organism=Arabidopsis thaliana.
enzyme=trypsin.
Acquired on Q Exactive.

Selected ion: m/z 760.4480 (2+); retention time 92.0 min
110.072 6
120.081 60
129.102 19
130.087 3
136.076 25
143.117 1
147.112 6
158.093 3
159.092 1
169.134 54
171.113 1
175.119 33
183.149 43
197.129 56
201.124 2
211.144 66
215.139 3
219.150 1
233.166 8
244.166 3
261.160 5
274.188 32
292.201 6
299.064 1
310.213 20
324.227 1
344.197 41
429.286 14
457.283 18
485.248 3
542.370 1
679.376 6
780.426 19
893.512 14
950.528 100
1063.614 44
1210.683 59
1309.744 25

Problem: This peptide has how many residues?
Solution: It contains 13 residues.

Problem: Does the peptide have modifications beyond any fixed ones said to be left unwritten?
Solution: No, nothing to report.

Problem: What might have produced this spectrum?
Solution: LPVFLGLTYLEVR
Confidence: very high, 99%
Other contenders: n/a

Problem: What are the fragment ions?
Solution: imm. F 120.081; imm. Y 136.076; int. LG-CO 143.117; y1-NH3 158.093; int. PV-CO 169.134; int. LG 171.113; y1 175.119; a2 183.149; int. PV 197.129; b2 211.144; int. LT 215.139; int. FL-CO 233.166; int. FL 261.160; y2 274.188; b3-H2O 292.201; b3 310.213; int. PVF 344.197; a4 429.286; b4 457.283; y5 679.376; y6 780.426; y7 893.512; y8 950.528; y9 1063.614; y10 1210.683; y11 1309.744

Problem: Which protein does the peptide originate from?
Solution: Alpha-dioxygenase 1 (DOX1, Q9SGH6), residues 50 to 62 (not unique: other genes encoding it, 3).

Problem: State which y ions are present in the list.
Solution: y1, y2, y5, y6, y7, y8, y9, y10 and y11.